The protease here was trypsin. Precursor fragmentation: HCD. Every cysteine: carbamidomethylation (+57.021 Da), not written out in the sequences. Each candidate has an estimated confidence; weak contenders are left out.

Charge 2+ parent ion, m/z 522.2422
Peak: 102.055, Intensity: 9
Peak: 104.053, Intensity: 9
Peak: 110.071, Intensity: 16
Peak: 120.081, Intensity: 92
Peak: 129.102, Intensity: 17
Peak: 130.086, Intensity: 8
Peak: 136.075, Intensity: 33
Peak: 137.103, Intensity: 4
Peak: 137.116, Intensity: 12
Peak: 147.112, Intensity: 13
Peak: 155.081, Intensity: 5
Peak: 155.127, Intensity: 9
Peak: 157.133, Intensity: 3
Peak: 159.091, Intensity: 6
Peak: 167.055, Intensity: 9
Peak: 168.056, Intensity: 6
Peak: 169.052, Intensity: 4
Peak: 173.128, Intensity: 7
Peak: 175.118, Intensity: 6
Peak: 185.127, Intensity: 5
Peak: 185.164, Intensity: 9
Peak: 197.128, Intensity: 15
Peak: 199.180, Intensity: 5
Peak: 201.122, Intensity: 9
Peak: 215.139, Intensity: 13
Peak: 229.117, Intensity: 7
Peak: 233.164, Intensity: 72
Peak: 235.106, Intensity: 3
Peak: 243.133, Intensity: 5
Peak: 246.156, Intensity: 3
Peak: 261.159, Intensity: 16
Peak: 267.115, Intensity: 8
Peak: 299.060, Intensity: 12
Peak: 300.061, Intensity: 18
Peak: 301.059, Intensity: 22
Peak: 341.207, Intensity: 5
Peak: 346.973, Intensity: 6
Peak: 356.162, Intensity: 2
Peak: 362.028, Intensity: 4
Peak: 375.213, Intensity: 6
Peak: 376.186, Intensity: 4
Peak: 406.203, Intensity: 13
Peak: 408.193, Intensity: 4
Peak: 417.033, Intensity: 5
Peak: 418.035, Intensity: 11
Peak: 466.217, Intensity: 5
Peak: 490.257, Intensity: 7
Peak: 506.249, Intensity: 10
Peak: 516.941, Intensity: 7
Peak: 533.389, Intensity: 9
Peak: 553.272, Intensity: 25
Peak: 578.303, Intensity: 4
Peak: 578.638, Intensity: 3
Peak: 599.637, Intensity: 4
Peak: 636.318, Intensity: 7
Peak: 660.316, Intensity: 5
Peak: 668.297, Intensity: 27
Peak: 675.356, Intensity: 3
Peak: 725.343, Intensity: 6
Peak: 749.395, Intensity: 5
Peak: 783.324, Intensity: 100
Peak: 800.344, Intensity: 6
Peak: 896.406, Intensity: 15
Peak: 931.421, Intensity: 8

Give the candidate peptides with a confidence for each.
FLDN[Deamidated]FSSGR (prob. 0.99)

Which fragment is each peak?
{"Imm-F": 120.081, "y1": 175.118, "internal LD-28": 201.122, "internal LD": 229.117, "a2": 233.164, "internal FS": 235.106, "b2": 261.159, "b3": 376.186, "y4": 406.203, "y5": 553.272, "y6": 668.297, "y7": 783.324, "y8": 896.406}

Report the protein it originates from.
Phosphopantothenate--cysteine ligase (PPCS, Q9HAB8), residues 56 to 64.

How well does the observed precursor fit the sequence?
Error in ppm: -2.0 (calculated m/z 522.2433).

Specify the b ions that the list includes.
b2 and b3.